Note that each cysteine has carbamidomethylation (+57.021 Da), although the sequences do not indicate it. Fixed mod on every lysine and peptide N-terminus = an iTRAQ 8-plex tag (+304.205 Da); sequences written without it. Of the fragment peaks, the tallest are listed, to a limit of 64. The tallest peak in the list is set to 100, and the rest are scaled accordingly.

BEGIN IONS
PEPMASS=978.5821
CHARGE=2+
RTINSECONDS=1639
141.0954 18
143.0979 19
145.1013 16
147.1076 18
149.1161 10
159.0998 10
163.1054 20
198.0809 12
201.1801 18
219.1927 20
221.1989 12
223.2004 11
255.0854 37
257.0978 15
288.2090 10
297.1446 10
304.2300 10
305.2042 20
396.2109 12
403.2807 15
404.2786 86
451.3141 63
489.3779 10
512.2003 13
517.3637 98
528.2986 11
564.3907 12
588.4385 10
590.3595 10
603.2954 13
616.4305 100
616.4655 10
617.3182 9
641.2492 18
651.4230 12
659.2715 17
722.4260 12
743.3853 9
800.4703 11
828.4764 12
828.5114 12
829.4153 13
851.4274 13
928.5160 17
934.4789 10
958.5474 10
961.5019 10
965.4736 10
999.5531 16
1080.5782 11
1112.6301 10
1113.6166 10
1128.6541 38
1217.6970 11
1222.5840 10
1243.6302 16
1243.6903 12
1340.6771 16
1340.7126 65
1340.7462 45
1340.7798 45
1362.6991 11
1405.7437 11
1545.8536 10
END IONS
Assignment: VIVPN[Deamidated]AYGVSSLK
Confidence: secure
Formula: C76[13C]14H150N20[15N]2O25
Calculated monoisotopic mass: 1955.1553 Da
Error: -2.9 ppm
Matched intensity: 38%
Bond coverage: 7 of 12
Fragment assignments:
451.3141	y1
651.4230	y3
1128.6541	y8
1243.6903	y9
1340.7462	y10
404.2786	b1
517.3637	b2
616.4305	b3
828.5114	b5
489.3779	a2
588.4385	a3

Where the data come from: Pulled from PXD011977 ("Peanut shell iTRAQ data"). The sample is from Arachis hypogaea. The sample: run type: fraction series; material: shell; extract: high-pH reversed-phase peptide fraction; itraq channels: mixed treatment conditions. The digestion used trypsin. Mass spectrometer used: TripleTOF 5600.